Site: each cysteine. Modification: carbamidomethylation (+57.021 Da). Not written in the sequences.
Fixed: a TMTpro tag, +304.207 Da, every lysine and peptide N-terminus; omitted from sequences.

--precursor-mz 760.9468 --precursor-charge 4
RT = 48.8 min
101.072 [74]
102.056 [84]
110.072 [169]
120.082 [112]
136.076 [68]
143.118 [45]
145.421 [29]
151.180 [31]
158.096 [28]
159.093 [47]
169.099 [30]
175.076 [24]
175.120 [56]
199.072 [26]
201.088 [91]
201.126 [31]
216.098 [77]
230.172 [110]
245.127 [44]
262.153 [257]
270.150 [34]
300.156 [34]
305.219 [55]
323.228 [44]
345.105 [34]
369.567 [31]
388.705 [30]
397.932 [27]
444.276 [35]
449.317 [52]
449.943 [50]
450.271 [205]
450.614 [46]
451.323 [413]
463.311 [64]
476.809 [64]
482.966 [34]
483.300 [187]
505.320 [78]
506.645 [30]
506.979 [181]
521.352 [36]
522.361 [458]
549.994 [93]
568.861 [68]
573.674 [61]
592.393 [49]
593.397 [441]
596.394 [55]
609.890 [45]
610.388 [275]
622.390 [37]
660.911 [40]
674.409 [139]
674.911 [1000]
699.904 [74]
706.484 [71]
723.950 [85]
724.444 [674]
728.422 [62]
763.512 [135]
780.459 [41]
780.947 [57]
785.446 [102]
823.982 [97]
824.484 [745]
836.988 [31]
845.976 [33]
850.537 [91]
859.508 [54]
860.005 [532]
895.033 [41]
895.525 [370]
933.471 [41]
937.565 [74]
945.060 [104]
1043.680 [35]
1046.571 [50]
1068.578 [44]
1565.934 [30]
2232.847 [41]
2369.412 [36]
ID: KSQGPLEVAEAAVSQSSGLAAK
Confidence: confident, 99%
Modifications: only the fixed ones
Chemical formula: C114[13C]21H229N29[15N]6O42
Mass error: +6.4 ppm
Intensity explained: 61%
Bond coverage: 16 of 21
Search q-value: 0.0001
Protein: Core histone macro-H2A.2 (Macroh2a2, Q8CCK0)
Residues whose order the peaks leave open: K1-Q3, P5-L6, A9-E10, S14-Q15
Peak annotations: 451.323 -> y1 | 522.361 -> y2 | 593.397 -> y3 | 706.484 -> y4 | 763.512 -> y5 | 850.537 -> y6 | 937.565 -> y7 | 476.809 -> b3 2+ | 505.320 -> b4 2+ | 610.388 -> b6 2+ | 674.911 -> b7 2+ | 724.444 -> b8 2+ | 824.484 -> b10 2+ | 860.005 -> b11 2+ | 895.525 -> b12 2+ | 945.060 -> b13 2+ | 201.088 -> AE internal | 216.098 -> SQ internal | 300.156 -> EVA internal | 101.072 -> imm(Q) | 102.056 -> imm(E) | 305.219 -> whole tag

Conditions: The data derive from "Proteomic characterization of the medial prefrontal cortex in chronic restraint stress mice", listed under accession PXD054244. The sample derives from Mus musculus. Recorded for this sample: material: medial prefrontal cortex. Proteins were subjected to digestion with trypsin. Measurements were performed with Orbitrap Fusion Lumos as the instrument.